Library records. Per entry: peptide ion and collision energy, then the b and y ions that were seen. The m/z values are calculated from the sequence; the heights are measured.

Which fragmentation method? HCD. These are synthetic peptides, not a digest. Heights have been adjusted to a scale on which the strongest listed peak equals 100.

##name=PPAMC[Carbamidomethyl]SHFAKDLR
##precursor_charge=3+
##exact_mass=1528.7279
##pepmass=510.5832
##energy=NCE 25
m/z,Intensity (%),label
175.119,5,y1
195.113,3,b2
266.150,1,b3
288.203,100,y2
301.685,1,y5^2
375.219,8,y6^2
391.160,17,b7^2
403.230,4,y3
464.694,10,b8^2
487.264,2,y8^2
500.212,7,b9^2
531.325,6,y4
564.260,6,b10^2
567.280,3,y9^2
602.362,16,y5
621.773,96,b11^2
632.800,9,y10^2
644.253,2,b6
668.318,19,y11^2
716.845,97,y12^2
749.430,11,y6
781.312,8,b7
973.521,1,y8
999.418,1,b9

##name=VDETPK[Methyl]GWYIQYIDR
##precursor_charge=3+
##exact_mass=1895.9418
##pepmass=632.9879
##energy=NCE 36
m/z,Intensity (%),label
175.119,75,y1
215.103,47,b2
290.146,21,y2
344.145,7,b3
403.230,33,y3
445.193,3,b4
545.764,1,b9^2
566.293,97,y4
678.359,26,y10^2
684.356,2,b6
694.352,100,y5
726.885,73,y11^2
741.378,8,b7
777.409,28,y12^2
807.436,41,y6
841.930,28,y13^2
899.444,58,y14^2
927.457,40,b8
970.499,22,y7
1090.520,36,b9
1156.579,11,y8
1203.604,7,b10
1213.600,47,y9
1331.663,1,b11
1355.711,6,y10
1452.763,7,y11

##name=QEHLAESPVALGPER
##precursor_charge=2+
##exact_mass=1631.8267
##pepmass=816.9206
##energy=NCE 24
m/z,Intensity (%),label
175.119,8,y1
395.167,28,b3
401.214,8,y3
458.236,33,y4
508.251,31,b4
579.289,27,b5
642.357,11,y6
688.370,100,y13^2
708.331,25,b6
795.363,15,b7
838.478,47,y8
925.510,65,y9
1054.553,52,y10
1062.521,7,b10
1125.590,100,y11
1175.605,14,b11
1238.674,31,y12

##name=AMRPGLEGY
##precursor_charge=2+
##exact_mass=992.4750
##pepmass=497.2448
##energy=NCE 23
m/z,Intensity (%),label
182.081,53,y1
203.085,5,b2
239.103,78,y2
313.676,2,b6^2
359.186,58,b3
368.145,9,y3
378.197,8,b7^2
406.708,19,b8^2
481.229,1,y4
513.260,4,b5
626.344,43,b6
635.304,49,y6
755.387,100,b7
791.405,21,y7
812.408,54,b8
922.445,2,y8

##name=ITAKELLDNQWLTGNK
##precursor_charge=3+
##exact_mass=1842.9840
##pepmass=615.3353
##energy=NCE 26
m/z,Intensity (%),label
147.113,9,y1
215.139,37,b2
261.156,10,y2
318.177,28,y3
359.698,9,y6^2
414.271,2,b4
419.225,75,y4
423.727,2,y7^2
442.758,6,b8^2
480.749,3,y8^2
499.779,16,b9^2
532.309,100,y5
543.314,7,b5
563.809,25,b10^2
656.398,30,b6
656.848,12,b11^2
718.388,97,y6
769.482,22,b7
779.915,3,y13^2
815.433,32,y14^2
846.447,16,y7
849.446,7,b15^2
865.957,32,y15^2
884.509,26,b8
960.490,9,y8
998.552,9,b9
1075.517,12,y9
1126.610,29,b10
1312.690,3,b11

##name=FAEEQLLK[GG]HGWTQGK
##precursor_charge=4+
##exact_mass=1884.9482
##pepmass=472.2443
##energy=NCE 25
m/z,Intensity (%),label
147.113,7,y1
204.134,6,y2
219.113,33,b2
348.155,12,b3
390.212,6,y9^3
407.204,9,y7^2
427.907,3,y10^3
433.241,12,y4
477.198,14,b4
485.246,2,b11^3
513.607,7,y12^3
528.273,58,y8^2
556.622,19,y13^3
580.301,68,y14^3
584.815,100,y9^2
605.257,21,b5
619.320,7,y5
641.357,59,y10^2
676.341,18,y6
705.386,20,y11^2
718.341,7,b6
769.907,29,y12^2
813.400,16,y7
834.429,4,y13^2